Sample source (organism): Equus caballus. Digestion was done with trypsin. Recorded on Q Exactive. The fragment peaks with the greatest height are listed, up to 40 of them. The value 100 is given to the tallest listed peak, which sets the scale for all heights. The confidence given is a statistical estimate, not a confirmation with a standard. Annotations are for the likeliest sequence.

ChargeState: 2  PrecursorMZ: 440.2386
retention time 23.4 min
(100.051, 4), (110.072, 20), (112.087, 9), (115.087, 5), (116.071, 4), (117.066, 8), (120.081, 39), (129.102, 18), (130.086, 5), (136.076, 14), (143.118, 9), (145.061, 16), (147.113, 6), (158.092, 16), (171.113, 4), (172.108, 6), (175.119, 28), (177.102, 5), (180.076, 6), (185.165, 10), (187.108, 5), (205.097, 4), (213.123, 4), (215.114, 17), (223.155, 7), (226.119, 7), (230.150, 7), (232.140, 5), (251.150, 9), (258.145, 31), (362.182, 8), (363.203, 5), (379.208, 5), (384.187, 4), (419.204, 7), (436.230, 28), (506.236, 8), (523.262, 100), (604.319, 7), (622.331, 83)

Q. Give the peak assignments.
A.
ion	m/z
y1	175.119
y2	232.140
y3	379.208
y4	436.230
y5	523.262
y6	622.331
b2	145.061
b3	258.145
y1-NH3	158.092
y2-NH3	215.114
y3-NH3	362.182
y4-NH3	419.204
y5-NH3	506.236
y6-H2O	604.319
a2	117.066
a3	230.150
internal-GI-CO	143.118
internal-GI	171.113
internal-GF-CO	177.102
internal-VS	187.108
internal-GF	205.097
R-NH3 immonium	112.087
F immonium	120.081

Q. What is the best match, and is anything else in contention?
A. SGIVSGFGR (secure)

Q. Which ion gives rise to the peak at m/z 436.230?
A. The ion y4 gives the peak at m/z 436.230; it corresponds to the last 4 residues (GFGR), charge 1+.

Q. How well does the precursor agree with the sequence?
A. The calculated value is m/z 440.2378, and the resulting error is +1.9 ppm.

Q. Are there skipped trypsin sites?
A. Count: 0.